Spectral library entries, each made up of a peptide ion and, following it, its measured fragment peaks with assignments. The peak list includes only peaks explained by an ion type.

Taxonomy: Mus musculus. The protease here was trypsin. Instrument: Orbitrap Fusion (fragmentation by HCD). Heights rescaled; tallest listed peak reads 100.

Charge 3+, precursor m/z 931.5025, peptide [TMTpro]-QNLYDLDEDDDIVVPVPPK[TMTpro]
136.076	5	immonium Y
169.134	9	internal VP-CO
197.129	5	internal VP
274.691	12	y_2++
279.098	6	internal YD
323.218	45	y_3++
346.088	4	internal DDD
433.274	6	b_1+
451.321	27	y_1+
475.131	6	internal DEDD
547.318	11	b_2+
548.375	27	y_2+
627.414	5	y_3-H2O+
645.427	100	y_3+
660.402	27	b_3+
823.464	23	b_4+
841.548	15	y_5+
938.492	32	b_5+
1051.575	22	b_6+
1166.603	14	b_7+
1640.722	11	b_11+
Reliability: 99%